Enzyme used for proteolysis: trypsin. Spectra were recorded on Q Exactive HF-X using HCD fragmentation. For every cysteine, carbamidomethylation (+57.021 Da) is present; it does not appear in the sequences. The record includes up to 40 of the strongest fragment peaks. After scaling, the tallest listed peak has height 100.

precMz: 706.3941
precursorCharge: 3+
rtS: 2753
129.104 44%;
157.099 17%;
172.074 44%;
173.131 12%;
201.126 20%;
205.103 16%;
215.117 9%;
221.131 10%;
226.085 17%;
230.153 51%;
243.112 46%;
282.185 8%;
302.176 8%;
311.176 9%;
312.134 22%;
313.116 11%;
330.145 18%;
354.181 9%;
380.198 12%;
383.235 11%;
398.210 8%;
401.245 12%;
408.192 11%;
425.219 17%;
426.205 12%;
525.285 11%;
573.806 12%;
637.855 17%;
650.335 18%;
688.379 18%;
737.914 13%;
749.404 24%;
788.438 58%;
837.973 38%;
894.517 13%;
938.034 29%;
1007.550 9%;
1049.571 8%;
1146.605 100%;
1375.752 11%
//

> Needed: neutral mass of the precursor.
In daltons, 2116.160, from (m/z − 1.00728) × 3.

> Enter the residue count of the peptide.
20 residues in total.

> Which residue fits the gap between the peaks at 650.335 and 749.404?
The gap comes to 99.069. The residue that fits is valine (V), residue mass 99.068.

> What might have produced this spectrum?
NGASLVTVTKPNSVVAEQFR
Assignment confidence: 99%

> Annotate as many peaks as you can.
1146.61 (y10) | 788.44 (y14++) | 230.15 (int TK) | 243.11 (b3) | 172.07 (b2) | 837.97 (y15++) | 938.03 (y17++) | 749.40 (y6) | 312.13 (b4-H2O) | 201.13 (int SL) | 330.15 (b4) | 688.38 (y12++) | 650.34 (y5) | 637.86 (y11++) | 226.09 (b3-NH3) | 425.22 (b5-H2O) | 737.91 (y13++) | 894.52 (y16++) | 573.81 (y10++) | 173.13 (int SL-CO) | 401.25 (int SLVT) | 426.21 (b5-NH3) | 313.12 (b4-NH3) | 1375.75 (y12) | 215.12 (a3) | 302.18 (int TVT) | 398.21 (int PNSV)

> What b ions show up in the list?
b2, b3 and b4.

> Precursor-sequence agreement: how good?
A theoretical m/z of 706.3832 puts the error at +15.5 ppm.

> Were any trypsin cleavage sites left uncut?
The peptide contains none.

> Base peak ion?
Identity of m/z 1146.605: y10 - the last 10 residues (PNSVVAEQFR), charge 1+.